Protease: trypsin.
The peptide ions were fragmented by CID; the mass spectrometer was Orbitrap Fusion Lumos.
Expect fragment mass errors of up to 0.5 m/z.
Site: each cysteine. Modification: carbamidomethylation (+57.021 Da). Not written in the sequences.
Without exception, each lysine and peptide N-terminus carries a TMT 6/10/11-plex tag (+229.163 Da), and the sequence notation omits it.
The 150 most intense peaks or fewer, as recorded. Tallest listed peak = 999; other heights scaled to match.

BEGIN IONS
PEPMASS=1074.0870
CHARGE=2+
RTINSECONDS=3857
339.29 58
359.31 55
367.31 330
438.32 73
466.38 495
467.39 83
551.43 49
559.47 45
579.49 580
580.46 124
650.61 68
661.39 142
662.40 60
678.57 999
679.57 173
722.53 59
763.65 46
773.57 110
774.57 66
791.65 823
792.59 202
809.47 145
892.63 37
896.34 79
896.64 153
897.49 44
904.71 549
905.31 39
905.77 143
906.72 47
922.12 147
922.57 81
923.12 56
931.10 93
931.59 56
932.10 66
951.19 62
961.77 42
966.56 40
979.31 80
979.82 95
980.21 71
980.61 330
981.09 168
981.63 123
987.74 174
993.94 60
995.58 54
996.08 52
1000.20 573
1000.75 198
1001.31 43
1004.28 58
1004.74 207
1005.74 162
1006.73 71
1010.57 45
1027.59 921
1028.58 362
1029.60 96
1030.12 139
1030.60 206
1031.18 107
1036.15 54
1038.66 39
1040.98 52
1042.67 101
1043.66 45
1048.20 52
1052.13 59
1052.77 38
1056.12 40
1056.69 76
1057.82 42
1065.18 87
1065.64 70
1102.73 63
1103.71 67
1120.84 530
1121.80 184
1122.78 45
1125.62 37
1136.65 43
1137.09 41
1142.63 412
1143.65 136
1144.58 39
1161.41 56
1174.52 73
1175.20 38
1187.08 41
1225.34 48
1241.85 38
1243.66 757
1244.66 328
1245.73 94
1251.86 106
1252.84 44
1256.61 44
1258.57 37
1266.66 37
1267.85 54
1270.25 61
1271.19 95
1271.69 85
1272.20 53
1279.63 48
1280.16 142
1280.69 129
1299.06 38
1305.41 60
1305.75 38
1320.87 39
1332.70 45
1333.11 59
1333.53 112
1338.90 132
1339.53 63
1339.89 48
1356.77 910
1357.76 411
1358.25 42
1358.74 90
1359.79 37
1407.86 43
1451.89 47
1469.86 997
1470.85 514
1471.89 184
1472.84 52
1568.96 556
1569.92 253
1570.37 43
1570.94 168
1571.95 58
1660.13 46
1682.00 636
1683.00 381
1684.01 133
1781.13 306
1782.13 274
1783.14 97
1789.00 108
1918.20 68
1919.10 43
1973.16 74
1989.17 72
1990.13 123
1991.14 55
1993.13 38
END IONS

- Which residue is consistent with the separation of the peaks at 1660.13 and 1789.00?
  The match is glutamate (E): gap 128.87, residue mass 129.04.

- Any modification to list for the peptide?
  None.

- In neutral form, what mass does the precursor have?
  From (m/z − 1.00728) × 2 we get 2146.159 Da.

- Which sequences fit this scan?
  1. HVLVILTDMSSYAEALR [99%]

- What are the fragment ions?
  359.31 [y3], 559.47 [y5], 722.53 [y6], 809.47 [y7], 896.64 [y8], 1027.59 [y9], 1142.63 [y10], 1243.66 [y11], 1356.77 [y12], 1469.86 [y13], 1568.96 [y14], 1682.00 [y15], 1781.13 [y16], 367.31 [b1], 466.38 [b2], 579.49 [b3], 678.57 [b4], 791.65 [b5], 904.71 [b6], 1005.74 [b7], 1120.84 [b8], 1251.86 [b9], 1338.90 [b10], 1660.13 [b13], 1789.00 [b14], 1973.16 [b16], 1010.57 [y9-17], 1125.62 [y10-17], 1451.89 [y13-18], 773.57 [b5-18], 987.74 [b7-18], 1102.73 [b8-18], 1320.87 [b10-18], 1407.86 [b11-18], 339.29 [a1], 438.32 [a2], 551.43 [a3], 650.61 [a4], 763.65 [a5], 1065.18 [precursor-18^2+], 467.39 [b2 13C], 580.46 [b3 13C], 679.57 [b4 13C], 774.57 [b5-18 13C], 792.59 [b5 13C], 897.49 [y8 13C], 1006.73 [b7 13C], 1028.58 [y9 13C], 1121.80 [b8 13C], 1143.65 [y10 13C], 1244.66 [y11 13C], 1252.84 [b9 13C], 1357.76 [y12 13C], 1470.85 [y13 13C], 1569.92 [y14 13C], 1683.00 [y15 13C], 1782.13 [y16 13C]

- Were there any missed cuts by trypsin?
  None present.

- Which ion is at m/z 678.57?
  Ion: b4. m/z: 678.57. Corresponds to the first 4 residues (HVLV), charge 1+.

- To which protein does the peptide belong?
  V-type proton ATPase subunit B, kidney isoform (Atp6v1b1, Q91YH6), residues 286 to 302 (not unique: other genes encoding it, 1).